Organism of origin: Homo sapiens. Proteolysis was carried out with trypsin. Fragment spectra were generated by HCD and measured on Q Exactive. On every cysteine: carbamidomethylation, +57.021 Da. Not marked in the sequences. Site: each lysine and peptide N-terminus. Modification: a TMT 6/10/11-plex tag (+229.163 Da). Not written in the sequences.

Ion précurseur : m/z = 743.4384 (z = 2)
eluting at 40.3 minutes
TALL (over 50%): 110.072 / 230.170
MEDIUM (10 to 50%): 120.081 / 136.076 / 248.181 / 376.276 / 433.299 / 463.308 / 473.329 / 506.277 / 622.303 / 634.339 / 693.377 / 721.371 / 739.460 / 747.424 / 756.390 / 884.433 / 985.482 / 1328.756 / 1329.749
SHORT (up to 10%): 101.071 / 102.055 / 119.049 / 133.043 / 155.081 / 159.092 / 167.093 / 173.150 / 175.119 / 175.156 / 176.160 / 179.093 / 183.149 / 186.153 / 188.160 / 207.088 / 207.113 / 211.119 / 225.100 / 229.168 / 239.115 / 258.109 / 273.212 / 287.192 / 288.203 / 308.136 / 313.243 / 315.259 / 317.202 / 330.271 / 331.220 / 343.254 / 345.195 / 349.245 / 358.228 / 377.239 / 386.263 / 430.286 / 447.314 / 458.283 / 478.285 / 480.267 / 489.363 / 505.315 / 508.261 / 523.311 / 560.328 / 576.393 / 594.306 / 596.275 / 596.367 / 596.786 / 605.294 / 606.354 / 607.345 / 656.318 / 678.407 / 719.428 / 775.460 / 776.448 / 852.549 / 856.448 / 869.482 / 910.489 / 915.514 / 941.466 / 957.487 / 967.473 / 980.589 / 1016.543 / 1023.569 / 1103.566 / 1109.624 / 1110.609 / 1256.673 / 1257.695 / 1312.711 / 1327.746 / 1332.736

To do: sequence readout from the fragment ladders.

The uncharged mass of the precursor at m/z 743.4384 (2+) is 1484.862 Da.

Take water plus a proton (19.018) as the start and read the y series from the C-terminus:
y1 376.276: +357.258 = K(+229.16)
y2 463.308: +87.032 = S
y3 576.393: +113.085 = L/I
y4 739.460: +163.067 = Y
y5 852.549: +113.089 = L/I
y6 980.589: +128.040 = Q
y7 1109.624: +129.035 = E
How far from the last y ion to MH+? 376.25 = F with the terminal +229.16

With a proton (1.007) as the starting point, the b ladder from the N-terminus reads:
b1 377.239: +376.232 = F with the terminal +229.16
b2 506.277: +129.038 = E
b3 634.339: +128.062 = Q
b4 747.424: +113.085 = L/I
b5 910.489: +163.065 = Y
b6 1023.569: +113.080 = L/I
b7 1110.609: +87.040 = S
From the final b ion to the whole peptide (MH+ minus water): 357.25 = K(+229.16)

The assignment is FEQIYLSK, and calculation gives its mass as 1484.864 Da. The steps do not tell L from I, so the letters chosen there are not shown by the ladders.

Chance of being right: 0.99
Peak annotations: 376.28 (y1); 463.31 (y2); 576.39 (y3); 739.46 (y4); 852.55 (y5); 980.59 (y6); 1109.62 (y7); 377.24 (b1); 506.28 (b2); 634.34 (b3); 747.42 (b4); 910.49 (b5); 1023.57 (b6); 1110.61 (b7); 349.25 (a1); 478.29 (a2); 606.35 (a3); 719.43 (a4); 101.07 (immonium Q); 102.06 (immonium E); 120.08 (immonium F); 136.08 (immonium Y); 230.17 (intact tag)